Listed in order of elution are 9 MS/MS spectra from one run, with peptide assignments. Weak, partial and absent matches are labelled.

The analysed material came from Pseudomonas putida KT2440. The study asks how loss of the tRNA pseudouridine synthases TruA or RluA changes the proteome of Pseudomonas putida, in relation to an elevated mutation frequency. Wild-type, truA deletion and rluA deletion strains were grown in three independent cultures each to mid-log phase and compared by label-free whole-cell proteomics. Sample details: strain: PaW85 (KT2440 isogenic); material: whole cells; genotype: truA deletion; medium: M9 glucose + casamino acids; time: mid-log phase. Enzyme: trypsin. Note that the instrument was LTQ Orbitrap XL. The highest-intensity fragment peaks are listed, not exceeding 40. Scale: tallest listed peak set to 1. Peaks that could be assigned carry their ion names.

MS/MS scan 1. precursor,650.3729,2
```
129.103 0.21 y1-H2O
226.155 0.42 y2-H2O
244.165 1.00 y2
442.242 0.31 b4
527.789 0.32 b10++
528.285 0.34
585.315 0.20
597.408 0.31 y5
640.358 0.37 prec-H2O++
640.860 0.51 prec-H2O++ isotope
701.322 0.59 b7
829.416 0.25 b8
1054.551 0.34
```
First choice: RVADGSDKPKPK picked at isotope +2
Probability correct: 0.80
Competing matches: none in contention

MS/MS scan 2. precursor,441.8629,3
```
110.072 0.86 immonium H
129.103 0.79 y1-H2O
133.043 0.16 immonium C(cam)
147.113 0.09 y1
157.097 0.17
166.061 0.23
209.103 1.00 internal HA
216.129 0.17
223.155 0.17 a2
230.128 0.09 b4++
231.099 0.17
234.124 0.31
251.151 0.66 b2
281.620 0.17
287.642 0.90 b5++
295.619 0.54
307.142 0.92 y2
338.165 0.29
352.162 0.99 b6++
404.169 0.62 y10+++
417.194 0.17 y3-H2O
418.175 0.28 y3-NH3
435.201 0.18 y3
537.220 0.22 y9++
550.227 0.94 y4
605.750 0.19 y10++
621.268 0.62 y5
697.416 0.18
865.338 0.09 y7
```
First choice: LHAHDEAN[Deamidated]QC[Carbamidomethyl]K
Probability correct: 0.98
Competing matches: none in contention

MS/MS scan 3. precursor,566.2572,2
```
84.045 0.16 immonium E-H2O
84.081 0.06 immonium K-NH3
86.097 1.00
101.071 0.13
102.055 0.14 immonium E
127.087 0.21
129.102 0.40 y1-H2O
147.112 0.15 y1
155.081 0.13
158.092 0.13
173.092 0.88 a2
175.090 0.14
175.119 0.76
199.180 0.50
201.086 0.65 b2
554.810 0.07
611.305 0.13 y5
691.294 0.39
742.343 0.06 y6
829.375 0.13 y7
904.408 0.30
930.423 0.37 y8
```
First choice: AETSMSETFK picked at isotope +1
Probability correct: 0.98
Competing matches: none in contention

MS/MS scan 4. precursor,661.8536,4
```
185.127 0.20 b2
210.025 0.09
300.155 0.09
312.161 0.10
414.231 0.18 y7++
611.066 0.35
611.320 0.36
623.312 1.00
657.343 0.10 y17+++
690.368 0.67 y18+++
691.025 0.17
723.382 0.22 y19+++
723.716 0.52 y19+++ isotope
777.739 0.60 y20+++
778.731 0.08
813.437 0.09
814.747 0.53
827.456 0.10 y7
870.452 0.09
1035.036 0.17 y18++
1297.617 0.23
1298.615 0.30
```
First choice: ALQYVVDNDRESLTLVHKGNIMK picked at isotope +1
Probability correct: 0.65
Competing matches: ALQYVVDNDRESLTIVHKGNIMK picked at isotope +1 0.25

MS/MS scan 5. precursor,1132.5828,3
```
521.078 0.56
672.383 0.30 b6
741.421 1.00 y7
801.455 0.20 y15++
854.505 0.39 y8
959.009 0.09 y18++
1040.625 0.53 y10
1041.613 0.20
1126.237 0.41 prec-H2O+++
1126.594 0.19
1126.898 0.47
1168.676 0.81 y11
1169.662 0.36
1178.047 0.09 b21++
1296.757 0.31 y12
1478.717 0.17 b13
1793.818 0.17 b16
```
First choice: VRVVSMPC[Carbamidomethyl]TSVFDAQ[Deamidated]DAAYKQSVLPLEVGAR picked at isotope +1
Probability correct: 0.35
Competing matches: VRVVSMPC[Carbamidomethyl]TSVFDAQDAAYKQSVLPVEVAAR picked at isotope +2 0.30; VRVVSMPC[Carbamidomethyl]TSVFDAQDAAYKQSVLPLEVGAR picked at isotope +2 0.30

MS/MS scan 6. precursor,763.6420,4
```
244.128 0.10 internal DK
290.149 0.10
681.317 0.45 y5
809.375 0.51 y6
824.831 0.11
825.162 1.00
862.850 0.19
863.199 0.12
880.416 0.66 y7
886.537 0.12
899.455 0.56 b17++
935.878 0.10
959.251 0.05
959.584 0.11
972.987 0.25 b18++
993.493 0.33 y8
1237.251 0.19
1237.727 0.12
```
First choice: IVDDKMVDAQGKPASIEFLLAQTEFER picked at isotope +1
Probability correct: 0.60
Competing matches: none in contention

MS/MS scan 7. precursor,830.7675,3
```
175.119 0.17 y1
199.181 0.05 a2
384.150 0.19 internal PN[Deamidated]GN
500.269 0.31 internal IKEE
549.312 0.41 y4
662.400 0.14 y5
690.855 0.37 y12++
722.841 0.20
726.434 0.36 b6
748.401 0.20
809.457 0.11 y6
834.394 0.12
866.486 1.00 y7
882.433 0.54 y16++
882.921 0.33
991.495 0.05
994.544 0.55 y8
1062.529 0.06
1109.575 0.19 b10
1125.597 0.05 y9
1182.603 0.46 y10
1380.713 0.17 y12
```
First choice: LIKEELPN[Deamidated]GNPTGMQGFIFNIR picked at isotope +1
Probability correct: 0.70
Competing matches: LIKEELPNGN[Deamidated]PTGMQGFIFNIR picked at isotope +1 0.20

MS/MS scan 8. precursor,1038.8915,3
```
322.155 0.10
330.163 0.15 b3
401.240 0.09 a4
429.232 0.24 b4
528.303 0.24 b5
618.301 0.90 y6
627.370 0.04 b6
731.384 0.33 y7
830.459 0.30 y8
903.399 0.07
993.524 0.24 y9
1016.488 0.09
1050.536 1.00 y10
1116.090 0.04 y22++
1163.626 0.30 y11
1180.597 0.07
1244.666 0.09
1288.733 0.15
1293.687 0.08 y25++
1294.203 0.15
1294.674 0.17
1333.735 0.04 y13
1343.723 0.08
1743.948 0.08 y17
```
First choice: LTDVVVQQGSQSKPLAEGLLGYVLPGASMR picked at isotope +1
Probability correct: 0.70
Competing matches: LTDVVVQQ[Deamidated]GSQSKPLAEGLLGYVLPGASMR 0.10; LTDVVVQ[Deamidated]QGSQSKPLAEGLLGYVLPGASMR 0.10

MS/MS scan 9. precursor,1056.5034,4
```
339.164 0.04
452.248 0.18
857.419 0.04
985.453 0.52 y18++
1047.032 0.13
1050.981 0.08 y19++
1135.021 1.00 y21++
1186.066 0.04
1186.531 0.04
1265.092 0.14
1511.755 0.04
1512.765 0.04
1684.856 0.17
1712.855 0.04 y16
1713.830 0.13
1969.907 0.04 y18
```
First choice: WVLSTSIIGDGDTLSFGTTPAMPC[Carbamidomethyl]PASGFGEGSFDKISWK picked at isotope +3
Probability correct: 0.60
Competing matches: none in contention